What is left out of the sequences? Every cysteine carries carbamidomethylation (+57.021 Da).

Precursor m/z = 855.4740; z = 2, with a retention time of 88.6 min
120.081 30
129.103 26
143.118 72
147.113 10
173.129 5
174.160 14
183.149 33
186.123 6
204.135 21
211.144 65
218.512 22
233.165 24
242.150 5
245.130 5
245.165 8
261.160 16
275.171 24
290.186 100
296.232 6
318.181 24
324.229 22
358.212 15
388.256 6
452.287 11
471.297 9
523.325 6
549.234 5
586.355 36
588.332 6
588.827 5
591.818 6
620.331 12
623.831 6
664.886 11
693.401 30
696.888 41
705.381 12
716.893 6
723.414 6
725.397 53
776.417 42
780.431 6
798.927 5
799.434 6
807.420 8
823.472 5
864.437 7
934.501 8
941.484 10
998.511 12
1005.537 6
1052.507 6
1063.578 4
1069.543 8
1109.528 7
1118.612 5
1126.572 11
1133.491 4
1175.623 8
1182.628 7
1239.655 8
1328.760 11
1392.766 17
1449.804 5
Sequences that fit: unidentified

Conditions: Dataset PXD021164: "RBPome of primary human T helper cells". Taxon: Homo sapiens. Conditions of this sample: material: CD4+ T helper cells (TH0 culture); treatment: UV crosslinking; extract: oligo-dT RNA interactome capture eluate, RNase treated. Proteins were digested with trypsin. Spectra from Q Exactive HF, fragmentation method HCD.